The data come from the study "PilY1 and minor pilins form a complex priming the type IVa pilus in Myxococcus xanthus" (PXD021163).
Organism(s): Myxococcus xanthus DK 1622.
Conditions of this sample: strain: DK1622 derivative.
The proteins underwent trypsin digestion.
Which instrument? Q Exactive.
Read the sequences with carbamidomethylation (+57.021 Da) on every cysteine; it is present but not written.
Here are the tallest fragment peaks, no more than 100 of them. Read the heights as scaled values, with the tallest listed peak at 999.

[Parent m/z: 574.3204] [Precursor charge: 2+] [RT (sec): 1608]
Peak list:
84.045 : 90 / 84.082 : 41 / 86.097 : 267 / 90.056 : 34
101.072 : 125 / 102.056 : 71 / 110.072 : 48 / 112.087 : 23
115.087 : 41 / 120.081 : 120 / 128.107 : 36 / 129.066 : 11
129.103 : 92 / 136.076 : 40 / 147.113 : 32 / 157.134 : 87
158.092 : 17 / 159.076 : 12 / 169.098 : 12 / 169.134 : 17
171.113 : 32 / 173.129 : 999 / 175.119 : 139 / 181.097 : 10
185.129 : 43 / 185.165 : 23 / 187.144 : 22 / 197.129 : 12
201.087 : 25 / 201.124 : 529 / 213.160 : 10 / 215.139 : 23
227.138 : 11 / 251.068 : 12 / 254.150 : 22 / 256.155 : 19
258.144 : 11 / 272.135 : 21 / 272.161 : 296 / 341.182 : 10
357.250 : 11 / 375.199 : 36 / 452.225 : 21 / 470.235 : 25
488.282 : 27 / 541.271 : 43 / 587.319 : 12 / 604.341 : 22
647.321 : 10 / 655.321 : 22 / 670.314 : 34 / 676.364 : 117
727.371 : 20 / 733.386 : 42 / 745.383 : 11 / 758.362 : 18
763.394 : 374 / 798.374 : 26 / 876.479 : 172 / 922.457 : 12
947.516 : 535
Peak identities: 175.119 y1 | 375.199 y3 | 488.282 y4 | 676.364 y6 | 763.394 y7 | 876.479 y8 | 947.516 y9 | 201.124 b2 | 272.161 b3 | 158.092 y1-NH3 | 745.383 y7-H2O | 254.150 b3-H2O | 173.129 a2 | 157.134 int(AL-CO) | 171.113 int(VA) | 185.129 int(AL) | 201.087 int(AE) | 84.045 imm E-H2O | 86.097 imm L/I | 102.056 imm E | 112.087 imm R-NH3
Ranked matches:
1) TVALSTSLAER	very strong, 99%
Molecular formula: C48H86N14O18 | Theoretical neutral mass: 1146.6245 Da | Explained intensity: 77% | Cleavages seen: 7 of 10 | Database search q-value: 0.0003 | Protein match: Permease (MXAN_1605, Q1DBW6) | Residues: 145-155 | Organism: Myxococcus xanthus